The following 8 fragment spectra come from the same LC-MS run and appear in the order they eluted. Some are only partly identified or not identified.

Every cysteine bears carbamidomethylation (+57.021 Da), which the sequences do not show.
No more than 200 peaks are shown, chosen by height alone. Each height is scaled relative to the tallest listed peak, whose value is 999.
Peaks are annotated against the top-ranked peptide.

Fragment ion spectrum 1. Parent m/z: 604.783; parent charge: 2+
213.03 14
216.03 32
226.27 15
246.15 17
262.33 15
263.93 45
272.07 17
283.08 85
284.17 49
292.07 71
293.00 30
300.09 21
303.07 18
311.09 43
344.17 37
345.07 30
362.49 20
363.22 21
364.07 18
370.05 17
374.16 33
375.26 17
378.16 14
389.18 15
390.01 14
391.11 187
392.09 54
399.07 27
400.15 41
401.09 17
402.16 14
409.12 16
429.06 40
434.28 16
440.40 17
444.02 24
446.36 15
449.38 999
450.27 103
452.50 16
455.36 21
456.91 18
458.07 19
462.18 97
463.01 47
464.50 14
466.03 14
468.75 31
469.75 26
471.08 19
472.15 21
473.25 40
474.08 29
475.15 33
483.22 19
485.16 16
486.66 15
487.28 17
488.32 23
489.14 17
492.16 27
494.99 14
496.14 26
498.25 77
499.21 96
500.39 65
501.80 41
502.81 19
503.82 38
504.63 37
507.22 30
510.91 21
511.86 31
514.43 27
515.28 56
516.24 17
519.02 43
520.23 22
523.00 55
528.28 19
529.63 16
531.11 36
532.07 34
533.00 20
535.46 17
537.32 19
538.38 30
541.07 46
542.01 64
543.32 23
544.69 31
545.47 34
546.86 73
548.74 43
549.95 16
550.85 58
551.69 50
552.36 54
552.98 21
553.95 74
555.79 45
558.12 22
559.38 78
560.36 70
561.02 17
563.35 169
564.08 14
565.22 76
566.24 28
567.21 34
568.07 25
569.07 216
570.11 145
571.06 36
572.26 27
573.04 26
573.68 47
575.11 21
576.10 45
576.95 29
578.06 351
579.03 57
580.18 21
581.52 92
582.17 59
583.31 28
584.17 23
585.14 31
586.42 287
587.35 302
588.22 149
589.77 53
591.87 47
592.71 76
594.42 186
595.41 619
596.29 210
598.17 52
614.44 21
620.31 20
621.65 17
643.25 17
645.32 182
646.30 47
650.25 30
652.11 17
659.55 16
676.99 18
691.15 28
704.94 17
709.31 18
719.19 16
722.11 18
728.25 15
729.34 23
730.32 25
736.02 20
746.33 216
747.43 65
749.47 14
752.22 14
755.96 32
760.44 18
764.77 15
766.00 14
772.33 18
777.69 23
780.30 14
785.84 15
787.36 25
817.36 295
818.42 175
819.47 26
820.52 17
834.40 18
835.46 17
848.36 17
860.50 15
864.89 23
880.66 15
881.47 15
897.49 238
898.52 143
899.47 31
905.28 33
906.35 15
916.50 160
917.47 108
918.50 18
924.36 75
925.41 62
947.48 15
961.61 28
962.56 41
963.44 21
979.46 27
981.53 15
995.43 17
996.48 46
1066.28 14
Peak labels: 374.16: y4, 473.25: y5, 645.32: y7, 746.33: y8, 817.36: y9, 916.50: y10, 292.07: b2, 391.11: b3, 462.18: b4, 563.35: b5, 905.28: b9, 729.34: y8-NH3, 363.22: a3, 595.41: parent-H2O++, 392.09: b3 isotope, 646.30: y7 isotope, 747.43: y8 isotope, 818.42: y9 isotope, 906.35: b9 isotope, 917.47: y10 isotope
Leading candidate: CMVATGDVAGAR picked at isotope +1
ID confidence: 0.99
Elemental formula: C47H82N16O17S2
Theoretical neutral mass: 1206.5485 Da
Neutral mass: 1207.551 Da (M+1 peak)

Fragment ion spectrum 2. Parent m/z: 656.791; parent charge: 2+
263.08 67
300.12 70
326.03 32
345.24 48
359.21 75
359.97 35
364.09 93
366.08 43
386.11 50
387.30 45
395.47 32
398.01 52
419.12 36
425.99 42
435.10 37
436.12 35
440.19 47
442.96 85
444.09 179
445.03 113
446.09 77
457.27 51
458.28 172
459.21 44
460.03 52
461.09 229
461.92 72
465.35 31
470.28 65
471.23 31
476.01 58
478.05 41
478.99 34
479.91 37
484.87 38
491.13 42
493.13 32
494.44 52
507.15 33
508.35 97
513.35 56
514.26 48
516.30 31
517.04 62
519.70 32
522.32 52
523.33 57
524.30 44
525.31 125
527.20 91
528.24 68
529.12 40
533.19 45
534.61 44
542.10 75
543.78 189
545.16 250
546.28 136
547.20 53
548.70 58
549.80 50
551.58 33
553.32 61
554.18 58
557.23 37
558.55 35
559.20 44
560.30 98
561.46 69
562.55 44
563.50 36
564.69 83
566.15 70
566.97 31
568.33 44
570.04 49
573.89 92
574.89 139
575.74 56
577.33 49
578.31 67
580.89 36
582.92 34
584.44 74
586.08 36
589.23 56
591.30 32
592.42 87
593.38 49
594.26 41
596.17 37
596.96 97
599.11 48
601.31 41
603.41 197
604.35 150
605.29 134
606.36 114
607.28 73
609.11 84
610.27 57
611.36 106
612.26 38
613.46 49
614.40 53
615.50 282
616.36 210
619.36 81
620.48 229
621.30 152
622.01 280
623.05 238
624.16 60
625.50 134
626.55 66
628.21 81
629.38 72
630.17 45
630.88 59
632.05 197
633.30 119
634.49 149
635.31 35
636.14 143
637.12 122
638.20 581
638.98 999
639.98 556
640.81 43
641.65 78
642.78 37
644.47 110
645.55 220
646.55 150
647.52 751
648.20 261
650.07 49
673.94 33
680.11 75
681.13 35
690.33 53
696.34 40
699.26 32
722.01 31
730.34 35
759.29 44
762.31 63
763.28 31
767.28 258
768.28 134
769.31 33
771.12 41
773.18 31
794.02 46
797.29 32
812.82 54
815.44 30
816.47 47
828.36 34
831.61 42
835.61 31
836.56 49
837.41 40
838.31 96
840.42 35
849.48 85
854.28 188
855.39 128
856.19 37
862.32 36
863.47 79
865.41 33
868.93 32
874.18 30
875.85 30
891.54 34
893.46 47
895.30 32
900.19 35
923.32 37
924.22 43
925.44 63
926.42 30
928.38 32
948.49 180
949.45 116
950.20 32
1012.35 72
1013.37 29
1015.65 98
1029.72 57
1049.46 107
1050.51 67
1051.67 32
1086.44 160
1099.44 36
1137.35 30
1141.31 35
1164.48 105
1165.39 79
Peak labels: 263.08: y2, 364.09: y3, 767.28: y7, 854.28: y8, 1012.35: y10, 300.12: b3, 458.28: b5, 545.16: b6, 849.48: b9, 948.49: b10, 1049.46: b11, 1164.48: b12, 440.19: b5-H2O, 527.20: b6-H2O, 647.52: parent-H2O++, 459.21: b5 isotope, 768.28: y7 isotope, 855.39: y8 isotope, 949.45: b10 isotope, 1013.37: y10 isotope, 1050.51: b11 isotope, 1165.39: b12 isotope
Leading candidate: LVSSASSGCVTDE picked at isotope +1
ID confidence: 0.99
Elemental formula: C51H86N14O24S
Theoretical neutral mass: 1310.5660 Da
Neutral mass: 1311.567 Da (M+1 peak)

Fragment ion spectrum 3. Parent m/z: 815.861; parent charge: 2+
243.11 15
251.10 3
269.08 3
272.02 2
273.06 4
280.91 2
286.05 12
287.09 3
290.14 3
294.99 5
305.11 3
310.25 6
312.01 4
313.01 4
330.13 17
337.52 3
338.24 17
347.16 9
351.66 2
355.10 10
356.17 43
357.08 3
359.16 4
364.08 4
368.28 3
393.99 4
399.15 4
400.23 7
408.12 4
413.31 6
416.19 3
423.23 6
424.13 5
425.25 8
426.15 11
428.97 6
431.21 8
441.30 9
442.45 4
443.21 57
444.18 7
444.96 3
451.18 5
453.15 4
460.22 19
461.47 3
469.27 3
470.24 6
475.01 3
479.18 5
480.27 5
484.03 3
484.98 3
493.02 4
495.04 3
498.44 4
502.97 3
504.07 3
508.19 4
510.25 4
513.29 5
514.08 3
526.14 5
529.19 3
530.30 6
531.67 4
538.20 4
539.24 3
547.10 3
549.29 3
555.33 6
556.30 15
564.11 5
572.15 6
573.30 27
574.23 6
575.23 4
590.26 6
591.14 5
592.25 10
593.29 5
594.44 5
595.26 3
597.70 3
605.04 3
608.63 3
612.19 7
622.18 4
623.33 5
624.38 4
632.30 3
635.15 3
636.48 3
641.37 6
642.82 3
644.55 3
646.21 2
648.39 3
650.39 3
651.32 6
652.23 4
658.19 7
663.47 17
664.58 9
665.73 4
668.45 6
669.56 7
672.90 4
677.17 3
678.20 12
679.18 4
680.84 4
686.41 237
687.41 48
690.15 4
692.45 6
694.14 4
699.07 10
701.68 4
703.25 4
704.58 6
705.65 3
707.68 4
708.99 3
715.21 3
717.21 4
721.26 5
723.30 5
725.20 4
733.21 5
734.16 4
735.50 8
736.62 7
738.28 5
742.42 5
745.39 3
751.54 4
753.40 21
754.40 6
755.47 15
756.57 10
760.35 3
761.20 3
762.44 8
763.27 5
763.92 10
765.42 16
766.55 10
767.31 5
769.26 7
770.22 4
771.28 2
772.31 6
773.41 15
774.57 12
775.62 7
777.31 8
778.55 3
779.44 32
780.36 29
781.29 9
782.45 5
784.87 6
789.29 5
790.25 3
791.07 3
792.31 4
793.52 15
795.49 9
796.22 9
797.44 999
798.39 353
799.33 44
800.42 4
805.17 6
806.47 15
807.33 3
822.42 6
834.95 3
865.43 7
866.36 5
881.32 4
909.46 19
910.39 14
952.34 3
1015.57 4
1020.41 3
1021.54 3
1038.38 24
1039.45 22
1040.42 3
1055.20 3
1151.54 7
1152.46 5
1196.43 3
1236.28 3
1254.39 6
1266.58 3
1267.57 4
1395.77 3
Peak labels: 1038.38: y10, 573.30: y5-H2O, 574.23: y5-H2O isotope
Leading candidate: YAEDIESGSSDVETK picked at isotope +1
ID confidence: 0.85
Elemental formula: C67H104N16O31
Theoretical neutral mass: 1628.7053 Da
Neutral mass: 1629.707 Da (M+1 peak)

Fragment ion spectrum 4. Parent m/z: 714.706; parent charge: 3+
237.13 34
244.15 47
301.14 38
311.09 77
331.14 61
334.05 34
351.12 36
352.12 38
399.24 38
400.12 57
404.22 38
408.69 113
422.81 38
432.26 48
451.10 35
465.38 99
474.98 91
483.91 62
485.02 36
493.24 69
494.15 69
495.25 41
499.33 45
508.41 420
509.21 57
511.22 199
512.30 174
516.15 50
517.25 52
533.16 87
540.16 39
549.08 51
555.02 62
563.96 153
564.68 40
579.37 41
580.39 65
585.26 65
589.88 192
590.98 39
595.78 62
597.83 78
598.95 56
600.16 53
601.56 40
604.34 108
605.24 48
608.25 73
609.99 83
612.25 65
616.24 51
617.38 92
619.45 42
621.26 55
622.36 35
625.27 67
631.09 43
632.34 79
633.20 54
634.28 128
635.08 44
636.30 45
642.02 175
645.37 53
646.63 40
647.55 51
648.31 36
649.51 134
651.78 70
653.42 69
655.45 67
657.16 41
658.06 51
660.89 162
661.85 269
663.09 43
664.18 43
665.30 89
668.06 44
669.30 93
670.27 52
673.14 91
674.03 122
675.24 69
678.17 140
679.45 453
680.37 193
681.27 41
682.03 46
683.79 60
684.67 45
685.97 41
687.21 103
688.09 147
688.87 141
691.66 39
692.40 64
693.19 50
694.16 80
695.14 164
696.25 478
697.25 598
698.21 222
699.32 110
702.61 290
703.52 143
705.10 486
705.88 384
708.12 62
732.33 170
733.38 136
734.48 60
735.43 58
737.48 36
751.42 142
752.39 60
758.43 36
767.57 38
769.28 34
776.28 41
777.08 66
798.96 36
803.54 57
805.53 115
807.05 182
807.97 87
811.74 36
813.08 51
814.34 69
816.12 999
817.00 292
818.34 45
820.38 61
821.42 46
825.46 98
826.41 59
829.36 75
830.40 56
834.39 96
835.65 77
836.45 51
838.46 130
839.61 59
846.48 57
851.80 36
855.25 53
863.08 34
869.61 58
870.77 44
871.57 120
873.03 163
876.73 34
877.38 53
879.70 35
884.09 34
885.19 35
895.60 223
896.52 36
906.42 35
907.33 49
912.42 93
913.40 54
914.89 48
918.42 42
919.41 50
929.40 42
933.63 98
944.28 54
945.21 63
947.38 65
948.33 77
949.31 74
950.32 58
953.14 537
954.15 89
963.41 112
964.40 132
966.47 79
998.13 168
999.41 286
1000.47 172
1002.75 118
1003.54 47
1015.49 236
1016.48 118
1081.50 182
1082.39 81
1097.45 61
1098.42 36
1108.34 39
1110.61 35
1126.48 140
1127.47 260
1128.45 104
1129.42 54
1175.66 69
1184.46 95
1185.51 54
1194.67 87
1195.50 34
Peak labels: 517.25: y4, 751.42: y6, 838.46: y7, 966.47: y8, 1081.50: y9, 1194.67: y10, 705.10: y12++, 895.60: y16++, 953.14: y17++, 1002.75: y18++, 237.13: b2, 352.12: b3, 634.28: b6, 834.39: b8, 1175.66: b11, 696.25: b13++, 933.63: b17++, 998.13: b18++, 635.08: b6 isotope, 752.39: y6 isotope, 839.61: y7 isotope, 1082.39: y9 isotope, 1195.50: y10 isotope
Leading candidate: HVDPANVTLLDQSPHQLEK picked at isotope +1
ID confidence: 0.99
Elemental formula: C93H149N27O31
Theoretical neutral mass: 2140.0913 Da
Neutral mass: 2141.096 Da (M+1 peak)

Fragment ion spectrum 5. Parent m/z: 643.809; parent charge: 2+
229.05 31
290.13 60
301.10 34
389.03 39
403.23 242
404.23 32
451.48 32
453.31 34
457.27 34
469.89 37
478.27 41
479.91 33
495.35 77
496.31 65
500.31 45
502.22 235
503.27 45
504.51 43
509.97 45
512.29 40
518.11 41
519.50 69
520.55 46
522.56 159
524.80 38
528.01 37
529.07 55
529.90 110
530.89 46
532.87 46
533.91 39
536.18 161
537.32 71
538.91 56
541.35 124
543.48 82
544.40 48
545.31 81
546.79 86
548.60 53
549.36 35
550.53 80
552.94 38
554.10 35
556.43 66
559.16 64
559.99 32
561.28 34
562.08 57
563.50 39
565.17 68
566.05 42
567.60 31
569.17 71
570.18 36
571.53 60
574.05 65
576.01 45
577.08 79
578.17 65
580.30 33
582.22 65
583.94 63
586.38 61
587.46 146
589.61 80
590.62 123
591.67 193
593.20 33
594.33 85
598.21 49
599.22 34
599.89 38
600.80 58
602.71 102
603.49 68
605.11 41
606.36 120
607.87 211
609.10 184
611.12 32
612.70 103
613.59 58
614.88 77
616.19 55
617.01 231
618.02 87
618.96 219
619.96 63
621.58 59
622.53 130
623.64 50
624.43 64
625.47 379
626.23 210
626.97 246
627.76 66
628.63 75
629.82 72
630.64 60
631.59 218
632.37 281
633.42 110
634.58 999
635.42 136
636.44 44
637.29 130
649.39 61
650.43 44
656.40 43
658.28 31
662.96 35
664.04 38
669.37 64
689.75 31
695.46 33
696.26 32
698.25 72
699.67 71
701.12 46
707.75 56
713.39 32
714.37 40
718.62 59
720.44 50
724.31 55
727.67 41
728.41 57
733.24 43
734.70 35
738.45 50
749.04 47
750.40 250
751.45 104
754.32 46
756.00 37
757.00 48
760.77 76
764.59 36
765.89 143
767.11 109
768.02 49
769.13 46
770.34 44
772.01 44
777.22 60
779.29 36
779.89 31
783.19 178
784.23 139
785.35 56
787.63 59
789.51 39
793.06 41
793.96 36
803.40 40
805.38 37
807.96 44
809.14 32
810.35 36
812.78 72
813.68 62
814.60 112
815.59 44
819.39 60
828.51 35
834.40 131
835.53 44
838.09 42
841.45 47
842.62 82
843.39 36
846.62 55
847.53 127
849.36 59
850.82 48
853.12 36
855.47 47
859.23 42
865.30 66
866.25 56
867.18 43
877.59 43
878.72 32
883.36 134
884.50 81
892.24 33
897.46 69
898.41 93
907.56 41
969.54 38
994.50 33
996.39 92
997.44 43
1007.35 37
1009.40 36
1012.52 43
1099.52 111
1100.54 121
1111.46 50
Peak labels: 290.13: y2, 403.23: y3, 502.22: y4, 649.39: y5, 750.40: y6, 897.46: y7, 1012.52: y8, 1099.52: y9, 550.53: y9++, 536.18: b5, 637.29: b6, 883.36: b8, 996.39: b9, 1111.46: b10, 632.37: y5-NH3, 994.50: y8-H2O, 634.58: parent-H2O++, 404.23: y3 isotope, 503.27: y4 isotope, 537.32: b5 isotope, 633.42: y5-NH3 isotope, 751.45: y6 isotope, 884.50: b8 isotope, 997.44: b9 isotope
Leading candidate: GESDFTFVLDR picked at isotope +1
ID confidence: 0.99
Elemental formula: C57H84N14O20
Theoretical neutral mass: 1284.5986 Da
Neutral mass: 1285.603 Da (M+1 peak)

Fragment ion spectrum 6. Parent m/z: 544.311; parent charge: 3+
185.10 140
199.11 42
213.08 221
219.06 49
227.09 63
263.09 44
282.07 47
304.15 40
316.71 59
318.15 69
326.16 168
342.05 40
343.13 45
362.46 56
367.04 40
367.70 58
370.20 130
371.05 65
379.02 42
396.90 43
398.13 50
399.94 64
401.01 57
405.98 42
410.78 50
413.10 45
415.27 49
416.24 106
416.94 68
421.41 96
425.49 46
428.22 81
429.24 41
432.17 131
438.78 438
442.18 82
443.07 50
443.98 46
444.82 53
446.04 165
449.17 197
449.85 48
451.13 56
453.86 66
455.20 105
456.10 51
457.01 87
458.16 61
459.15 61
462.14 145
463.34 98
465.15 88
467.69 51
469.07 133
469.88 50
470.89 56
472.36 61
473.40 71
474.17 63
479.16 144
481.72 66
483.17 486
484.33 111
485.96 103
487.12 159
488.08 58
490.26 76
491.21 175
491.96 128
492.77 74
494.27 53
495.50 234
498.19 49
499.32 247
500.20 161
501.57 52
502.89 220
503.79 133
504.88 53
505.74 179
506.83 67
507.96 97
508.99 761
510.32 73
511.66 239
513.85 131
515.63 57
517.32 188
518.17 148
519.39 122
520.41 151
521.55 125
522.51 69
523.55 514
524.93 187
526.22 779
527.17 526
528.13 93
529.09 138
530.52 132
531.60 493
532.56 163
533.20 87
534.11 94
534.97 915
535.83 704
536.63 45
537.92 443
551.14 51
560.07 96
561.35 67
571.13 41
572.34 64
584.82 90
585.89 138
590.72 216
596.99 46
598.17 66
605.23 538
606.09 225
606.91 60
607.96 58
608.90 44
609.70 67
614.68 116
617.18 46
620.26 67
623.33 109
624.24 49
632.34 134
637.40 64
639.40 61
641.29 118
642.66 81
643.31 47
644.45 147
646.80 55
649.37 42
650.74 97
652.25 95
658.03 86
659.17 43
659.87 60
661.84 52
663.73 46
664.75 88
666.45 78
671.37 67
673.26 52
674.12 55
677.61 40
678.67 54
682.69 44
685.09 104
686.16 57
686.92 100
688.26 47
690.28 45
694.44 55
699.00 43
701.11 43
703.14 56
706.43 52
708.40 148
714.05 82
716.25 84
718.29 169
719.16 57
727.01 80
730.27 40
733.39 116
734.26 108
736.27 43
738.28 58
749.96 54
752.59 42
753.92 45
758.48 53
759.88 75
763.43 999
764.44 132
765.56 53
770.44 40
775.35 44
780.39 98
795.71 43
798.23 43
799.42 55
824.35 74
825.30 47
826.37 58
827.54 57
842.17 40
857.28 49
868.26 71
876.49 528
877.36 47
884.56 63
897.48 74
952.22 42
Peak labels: 304.15: y2, 432.17: y3, 632.34: y5, 733.39: y6, 199.11: b2, 537.92: parent-H2O+++
Leading candidate: VVQALSSLVTSLQER picked at isotope +1
ID confidence: 0.35
Neutral mass: 1629.911 Da (M+1 peak)

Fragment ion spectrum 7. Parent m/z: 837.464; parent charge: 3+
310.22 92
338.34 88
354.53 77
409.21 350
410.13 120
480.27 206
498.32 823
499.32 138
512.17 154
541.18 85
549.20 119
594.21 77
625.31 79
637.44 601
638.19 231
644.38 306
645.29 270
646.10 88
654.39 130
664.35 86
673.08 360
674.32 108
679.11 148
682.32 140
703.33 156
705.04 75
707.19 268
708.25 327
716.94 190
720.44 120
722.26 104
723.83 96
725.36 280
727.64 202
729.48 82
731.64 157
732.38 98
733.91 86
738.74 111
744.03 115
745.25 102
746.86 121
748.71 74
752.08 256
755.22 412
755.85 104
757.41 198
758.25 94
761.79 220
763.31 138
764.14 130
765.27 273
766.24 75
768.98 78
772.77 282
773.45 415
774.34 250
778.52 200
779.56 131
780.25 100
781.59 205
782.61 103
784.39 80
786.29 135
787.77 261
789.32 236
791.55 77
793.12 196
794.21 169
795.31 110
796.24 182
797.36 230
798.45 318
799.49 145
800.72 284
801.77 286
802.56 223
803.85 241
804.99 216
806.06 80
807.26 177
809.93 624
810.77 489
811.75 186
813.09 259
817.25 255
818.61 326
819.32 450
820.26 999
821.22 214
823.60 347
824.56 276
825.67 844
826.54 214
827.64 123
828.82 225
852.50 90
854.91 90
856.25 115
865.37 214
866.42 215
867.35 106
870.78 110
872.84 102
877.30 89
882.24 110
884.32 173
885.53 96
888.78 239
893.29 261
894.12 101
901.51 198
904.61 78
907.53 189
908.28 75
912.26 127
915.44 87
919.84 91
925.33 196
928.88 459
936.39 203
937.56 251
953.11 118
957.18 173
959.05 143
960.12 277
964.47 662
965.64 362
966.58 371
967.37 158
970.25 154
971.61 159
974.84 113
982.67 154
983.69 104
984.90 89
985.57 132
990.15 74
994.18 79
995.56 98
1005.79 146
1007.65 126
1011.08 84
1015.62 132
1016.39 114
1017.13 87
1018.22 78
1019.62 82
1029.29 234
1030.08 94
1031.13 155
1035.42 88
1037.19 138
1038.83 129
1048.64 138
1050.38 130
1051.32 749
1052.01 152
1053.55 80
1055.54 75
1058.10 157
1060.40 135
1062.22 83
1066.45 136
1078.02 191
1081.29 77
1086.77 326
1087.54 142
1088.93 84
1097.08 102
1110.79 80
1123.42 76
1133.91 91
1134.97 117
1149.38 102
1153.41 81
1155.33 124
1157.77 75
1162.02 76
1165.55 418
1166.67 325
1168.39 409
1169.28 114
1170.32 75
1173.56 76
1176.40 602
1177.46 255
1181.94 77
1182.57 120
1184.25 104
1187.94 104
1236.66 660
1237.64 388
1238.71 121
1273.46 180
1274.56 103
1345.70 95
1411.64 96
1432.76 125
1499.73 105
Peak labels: 409.21: y3, 480.27: y4, 907.53: y8, 964.47: y9, 637.44: y12++, 673.08: y13++, 928.88: y18++, 1184.25: y23++, 541.18: b6, 654.39: b7, 725.36: b8, 1165.55: b12, 1236.66: b13, 1432.76: b15, 716.94: b15++, 773.45: b16++, 866.42: b18++, 959.05: b20++, 1015.62: b21++, 1051.32: b22++, 1086.77: b23++, 1168.39: b24++, 410.13: y3 isotope, 965.64: y9 isotope, 1166.67: b12 isotope, 1237.64: b13 isotope
Leading candidate: AAVVAEIANNLVAPVIGEANLAAYR picked at isotope +1
ID confidence: 0.99
Elemental formula: C112H185N31O34
Theoretical neutral mass: 2508.3700 Da
Neutral mass: 2509.370 Da (M+1 peak)

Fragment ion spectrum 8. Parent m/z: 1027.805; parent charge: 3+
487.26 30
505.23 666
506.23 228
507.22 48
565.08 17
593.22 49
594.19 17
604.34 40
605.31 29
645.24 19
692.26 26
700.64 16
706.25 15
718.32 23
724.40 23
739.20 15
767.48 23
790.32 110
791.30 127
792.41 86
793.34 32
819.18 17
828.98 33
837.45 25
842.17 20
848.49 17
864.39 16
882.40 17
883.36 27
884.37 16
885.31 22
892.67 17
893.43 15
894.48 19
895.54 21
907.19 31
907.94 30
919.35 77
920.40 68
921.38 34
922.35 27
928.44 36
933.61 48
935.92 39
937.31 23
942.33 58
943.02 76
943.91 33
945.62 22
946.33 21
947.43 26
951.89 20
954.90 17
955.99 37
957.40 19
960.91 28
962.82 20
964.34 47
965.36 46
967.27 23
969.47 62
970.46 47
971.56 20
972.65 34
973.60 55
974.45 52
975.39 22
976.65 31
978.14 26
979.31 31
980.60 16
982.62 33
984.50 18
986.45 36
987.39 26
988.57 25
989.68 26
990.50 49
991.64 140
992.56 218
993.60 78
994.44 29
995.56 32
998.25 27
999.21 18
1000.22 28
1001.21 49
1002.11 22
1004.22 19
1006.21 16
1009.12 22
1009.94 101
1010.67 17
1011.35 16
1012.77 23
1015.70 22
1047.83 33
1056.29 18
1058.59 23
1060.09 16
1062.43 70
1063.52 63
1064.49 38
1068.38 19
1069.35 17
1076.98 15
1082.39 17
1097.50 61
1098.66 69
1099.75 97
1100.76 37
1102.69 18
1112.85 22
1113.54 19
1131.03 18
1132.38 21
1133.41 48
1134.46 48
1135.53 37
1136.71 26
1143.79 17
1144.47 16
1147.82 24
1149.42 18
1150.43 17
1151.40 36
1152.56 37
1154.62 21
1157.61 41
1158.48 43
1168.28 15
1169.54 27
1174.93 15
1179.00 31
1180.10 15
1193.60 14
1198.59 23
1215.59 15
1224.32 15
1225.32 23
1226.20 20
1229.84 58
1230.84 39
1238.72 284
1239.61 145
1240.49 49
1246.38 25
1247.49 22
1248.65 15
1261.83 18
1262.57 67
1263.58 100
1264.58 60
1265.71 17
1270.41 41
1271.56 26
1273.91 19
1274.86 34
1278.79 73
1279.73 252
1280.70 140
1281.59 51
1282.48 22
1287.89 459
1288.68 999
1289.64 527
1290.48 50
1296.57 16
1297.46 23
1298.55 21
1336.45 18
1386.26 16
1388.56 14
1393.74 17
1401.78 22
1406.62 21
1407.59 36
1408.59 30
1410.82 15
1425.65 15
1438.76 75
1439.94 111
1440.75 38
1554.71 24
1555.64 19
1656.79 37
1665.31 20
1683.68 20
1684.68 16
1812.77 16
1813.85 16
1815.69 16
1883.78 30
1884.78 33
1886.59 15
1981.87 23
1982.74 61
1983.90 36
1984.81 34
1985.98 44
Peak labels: 505.23: y5, 604.34: y6, 767.48: y7, 969.47: y9, 1097.50: y10, 964.34: b9, 1407.59: b12, 1554.71: b13, 1683.68: b14, 1883.78: b16, 1982.74: b17, 991.64: b17++, 1099.75: b19++, 1238.72: b21++, 1287.89: b22++, 506.23: y5 isotope, 970.46: y9 isotope, 1408.59: b12 isotope, 1555.64: b13 isotope, 1684.68: b14 isotope, 1884.78: b16 isotope, 1983.90: b17 isotope
Leading candidate: VATFTADEEWQ(+0.98)QFEEAVQSDYVPGFGK picked at isotope +2
ID confidence: 0.65
Lower-ranked matches: VATFTADEEWQQ(+0.98)FEEAVQSDYVPGFGK picked at isotope +2, 0.25
Neutral mass: 3080.393 Da (M+2 peak)

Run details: Digestion protease: trypsin. Fragmentation = CID. Low-resolution MS/MS; allow 0.5 m/z on fragment masses.